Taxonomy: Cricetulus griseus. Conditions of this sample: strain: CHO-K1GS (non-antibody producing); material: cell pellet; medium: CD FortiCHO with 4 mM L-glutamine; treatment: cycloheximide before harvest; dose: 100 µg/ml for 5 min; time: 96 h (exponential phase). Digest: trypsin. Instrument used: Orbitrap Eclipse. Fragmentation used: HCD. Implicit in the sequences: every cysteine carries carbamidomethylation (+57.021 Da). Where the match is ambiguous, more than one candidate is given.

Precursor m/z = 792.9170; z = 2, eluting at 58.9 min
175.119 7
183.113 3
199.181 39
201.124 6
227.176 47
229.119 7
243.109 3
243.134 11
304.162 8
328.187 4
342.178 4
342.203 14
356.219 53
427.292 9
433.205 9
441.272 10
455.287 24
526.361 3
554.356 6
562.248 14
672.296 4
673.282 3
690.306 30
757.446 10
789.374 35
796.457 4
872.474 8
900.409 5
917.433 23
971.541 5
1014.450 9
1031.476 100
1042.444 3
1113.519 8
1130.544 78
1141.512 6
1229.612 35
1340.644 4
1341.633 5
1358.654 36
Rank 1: ILEVVNQVQEEER
Confidence: 99%
Modified residues: none | Calculated monoisotopic mass: 1583.8155 Da | Precursor error: +2.5 ppm | Explained intensity: 95% | Backbone bonds with an ion: 11 of 12 | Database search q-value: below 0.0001 | Observed mass: 1583.819 Da | Order not shown by the fragments: none
Ions assigned: 175.119: y1 | 199.181: a2 | 201.124: internal EV-CO | 227.176: b2 | 229.119: internal EV | 243.109: internal NQ | 243.134: internal LE | 304.162: y2 | 328.187: internal EVV | 342.178: internal VNQ | 342.203: internal LEV | 356.219: b3 | 427.292: a4 | 433.205: y3 | 441.272: internal LEVV | 455.287: b4 | 526.361: a5 | 554.356: b5 | 562.248: y4 | 672.296: y5-H2O | 673.282: y5-NH3 | 690.306: y5 | 789.374: y6 | 796.457: b7 | 900.409: y7-NH3 | 917.433: y7 | 1014.450: y8-NH3 | 1031.476: y8 | 1113.519: y9-NH3 | 1130.544: y9 | 1229.612: y10 | 1340.644: y11-H2O | 1341.633: y11-NH3 | 1358.654: y11